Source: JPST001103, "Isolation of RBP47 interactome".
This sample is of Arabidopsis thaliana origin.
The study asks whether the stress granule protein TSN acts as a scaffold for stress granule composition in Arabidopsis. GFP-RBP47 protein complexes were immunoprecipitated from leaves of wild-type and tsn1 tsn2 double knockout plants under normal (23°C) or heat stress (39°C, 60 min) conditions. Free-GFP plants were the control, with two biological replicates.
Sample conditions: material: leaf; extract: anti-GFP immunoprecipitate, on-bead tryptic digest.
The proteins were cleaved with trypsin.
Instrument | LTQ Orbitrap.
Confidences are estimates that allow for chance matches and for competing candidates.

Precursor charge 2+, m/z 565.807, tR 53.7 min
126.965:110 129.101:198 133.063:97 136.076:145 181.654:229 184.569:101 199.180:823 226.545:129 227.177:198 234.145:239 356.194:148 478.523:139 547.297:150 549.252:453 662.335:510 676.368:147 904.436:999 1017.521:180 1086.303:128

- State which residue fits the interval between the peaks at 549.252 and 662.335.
  The difference is 113.083, which corresponds to leucine or isoleucine (L/I), residue mass 113.084.

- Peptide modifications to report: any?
  Modifications to report: none.

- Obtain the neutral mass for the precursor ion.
  Evaluating 2 × (m/z − 1.00728) gives 1129.599 Da.

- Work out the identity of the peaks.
  904.436 -> y8 | 199.180 -> a2 | 662.335 -> y6 | 549.252 -> y5 | 234.145 -> y2 | 129.101 -> y1-H2O | 227.177 -> b2 | 1017.521 -> y9 | 356.194 -> internal-LNQ

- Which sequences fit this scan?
  LLNQLADESK
P(correct): 99%
Alternatives: -

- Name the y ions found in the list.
  y2, y5, y6, y8 and y9.

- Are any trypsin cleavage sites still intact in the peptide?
  The peptide contains none.